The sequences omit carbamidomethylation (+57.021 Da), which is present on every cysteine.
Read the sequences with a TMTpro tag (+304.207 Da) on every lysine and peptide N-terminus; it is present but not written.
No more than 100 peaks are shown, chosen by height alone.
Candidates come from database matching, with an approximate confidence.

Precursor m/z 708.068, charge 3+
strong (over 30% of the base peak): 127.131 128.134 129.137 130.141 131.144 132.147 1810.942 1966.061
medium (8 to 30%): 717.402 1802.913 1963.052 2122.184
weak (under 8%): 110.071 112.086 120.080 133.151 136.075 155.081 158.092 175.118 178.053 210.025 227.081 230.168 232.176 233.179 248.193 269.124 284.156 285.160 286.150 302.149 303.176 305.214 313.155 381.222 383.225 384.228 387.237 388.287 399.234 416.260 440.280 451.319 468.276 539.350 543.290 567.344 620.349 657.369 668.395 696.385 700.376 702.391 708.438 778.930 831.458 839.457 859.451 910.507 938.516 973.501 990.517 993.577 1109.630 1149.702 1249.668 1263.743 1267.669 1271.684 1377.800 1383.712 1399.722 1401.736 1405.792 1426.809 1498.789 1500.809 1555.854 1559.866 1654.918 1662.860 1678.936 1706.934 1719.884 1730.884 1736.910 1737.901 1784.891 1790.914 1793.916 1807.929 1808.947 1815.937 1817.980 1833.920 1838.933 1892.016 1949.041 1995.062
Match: YVEYNKPGFLQR (prob. 0.99)
Calculated mass: 2121.1868 Da; Matched intensity: 71%; Cleavages seen: 11 of 11
Interpreted peaks: 112.086 is Imm-R-NH3, 120.080 is Imm-F, 127.131 is reporter ion, 128.134 is reporter ion, 129.137 is reporter ion, 130.141 is reporter ion, 131.144 is reporter ion, 132.147 is reporter ion, 133.151 is reporter ion, 136.075 is Imm-Y, 158.092 is y1-NH3+, 175.118 is y1+, 286.150 is y2-NH3+, 302.149 is PGF internal, 303.176 is y2+, 305.214 is tag ion, 399.234 is y3-NH3+, 416.260 is y3+, 440.280 is a1+, 468.276 is b1+, 539.350 is a2+, 543.290 is PGFLQ internal, 567.344 is b2+, 620.349 is y5+, 668.395 is a3+, 696.385 is b3+, 700.376 is y6-NH3+, 702.391 is prec-NH3+++, 717.402 is y6+, 831.458 is a4+, 839.457 is EYNK internal, 859.451 is b4+, 910.507 is b10++, 973.501 is b5+, 1149.702 is y7+, 1263.743 is y8+, 1377.800 is a6+, 1405.792 is b6+, 1426.809 is y9+, 1555.854 is y10+, 1559.866 is b8+, 1654.918 is y11+, 1678.936 is a9+, 1706.934 is b9+, 2122.184 is prec+

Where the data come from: The proteins were cleaved with trypsin. Instrument of acquisition: Orbitrap Exploris 480. Fragment peaks have been charge-reduced to 1+ wherever their charge could be determined.